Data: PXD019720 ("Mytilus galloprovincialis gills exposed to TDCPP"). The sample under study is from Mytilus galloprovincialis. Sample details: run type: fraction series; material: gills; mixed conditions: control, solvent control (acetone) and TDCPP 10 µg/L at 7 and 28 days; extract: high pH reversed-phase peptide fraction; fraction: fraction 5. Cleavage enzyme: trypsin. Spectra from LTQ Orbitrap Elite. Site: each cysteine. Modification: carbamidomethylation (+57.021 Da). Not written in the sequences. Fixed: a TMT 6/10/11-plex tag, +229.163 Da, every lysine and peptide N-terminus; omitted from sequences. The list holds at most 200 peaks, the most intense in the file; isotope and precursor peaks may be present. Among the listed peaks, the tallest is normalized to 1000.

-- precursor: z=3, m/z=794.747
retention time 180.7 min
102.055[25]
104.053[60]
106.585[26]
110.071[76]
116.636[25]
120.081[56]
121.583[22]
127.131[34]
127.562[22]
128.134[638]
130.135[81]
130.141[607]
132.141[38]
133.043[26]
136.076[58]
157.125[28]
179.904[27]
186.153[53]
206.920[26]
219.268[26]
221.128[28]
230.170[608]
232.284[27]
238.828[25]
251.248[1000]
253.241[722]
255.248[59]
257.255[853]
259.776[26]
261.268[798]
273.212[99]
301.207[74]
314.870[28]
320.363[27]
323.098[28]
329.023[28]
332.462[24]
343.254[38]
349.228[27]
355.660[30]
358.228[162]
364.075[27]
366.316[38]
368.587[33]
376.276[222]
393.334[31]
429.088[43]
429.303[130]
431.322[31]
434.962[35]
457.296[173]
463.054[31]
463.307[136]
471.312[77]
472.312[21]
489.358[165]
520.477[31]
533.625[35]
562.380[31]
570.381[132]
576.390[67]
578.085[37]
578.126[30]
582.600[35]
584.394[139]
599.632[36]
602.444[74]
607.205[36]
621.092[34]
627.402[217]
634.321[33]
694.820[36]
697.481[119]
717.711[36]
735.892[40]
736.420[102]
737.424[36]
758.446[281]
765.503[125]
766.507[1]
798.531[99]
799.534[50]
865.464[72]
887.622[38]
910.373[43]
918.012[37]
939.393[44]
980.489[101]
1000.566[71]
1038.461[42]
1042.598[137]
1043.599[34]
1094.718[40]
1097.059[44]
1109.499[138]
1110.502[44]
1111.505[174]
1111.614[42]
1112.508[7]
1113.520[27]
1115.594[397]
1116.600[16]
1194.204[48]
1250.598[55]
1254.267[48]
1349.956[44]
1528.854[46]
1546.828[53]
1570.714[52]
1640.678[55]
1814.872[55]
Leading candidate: AGVLGMLEDMRDECLSK
How sure: 0.99
Calculated monoisotopic mass: 2381.2159 Da
Matched intensity: 40%
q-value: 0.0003
Peak annotations:
- y1, 376.28
- y2, 463.31
- y3, 576.39
- y4, 736.42
- y5, 865.46
- y6, 980.49
- y8^2, 634.32
- b1, 301.21
- b2, 358.23
- b3, 457.30
- b4, 570.38
- b5, 627.40
- b6, 758.45
- b8, 1000.57
- b9, 1115.59
- y8-NH3, 1250.60
- a1, 273.21
- a3, 429.30
- E immonium, 102.06
- M immonium, 104.05
- C(cam) immonium, 133.04
- whole tag, 230.17
- tag reporter, 127.13
- tag reporter, 128.13
- tag reporter, 130.14
- tag reporter, 130.14
- y4+i, 737.42
- b9+i, 1116.60
Looks chimeric with: IQLLTEDCAESQYILK [z=3] - b2 471.31, y2 489.36, b3 584.39, y3 602.44, b4 697.48, y4 765.50, b5 798.53, b7 1042.60